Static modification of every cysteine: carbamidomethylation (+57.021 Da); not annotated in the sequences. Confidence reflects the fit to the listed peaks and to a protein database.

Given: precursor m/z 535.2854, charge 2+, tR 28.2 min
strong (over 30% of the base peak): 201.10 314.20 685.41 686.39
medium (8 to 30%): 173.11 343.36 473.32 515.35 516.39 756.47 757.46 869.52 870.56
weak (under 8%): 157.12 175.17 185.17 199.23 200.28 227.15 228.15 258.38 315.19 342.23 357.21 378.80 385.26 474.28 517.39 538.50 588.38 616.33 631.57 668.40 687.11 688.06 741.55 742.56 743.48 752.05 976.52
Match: AELAPDANLR
Confidence in the match: very high, 99%
Modified residues: none; Formula: C45H76N14O16; Precursor error: -0.1 ppm; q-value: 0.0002
Interpreted peaks:
y1 175.17
y4 473.32
y5 588.38
y6 685.41
y6²⁺ 343.36
y7 756.47
y7²⁺ 378.80
y8 869.52
b2 201.10
b3 314.20
y1-H2O 157.12
a2 173.11
a4 357.21
y4+i 474.28
y6+i 686.39
y7+i 757.46
y8+i 870.56

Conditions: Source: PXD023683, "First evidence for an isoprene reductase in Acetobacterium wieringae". Proteolysis: trypsin. For these measurements the instrument was Orbitrap Fusion Lumos and fragmentation was done by HCD. Fragment m/z values are accurate only to about 0.5.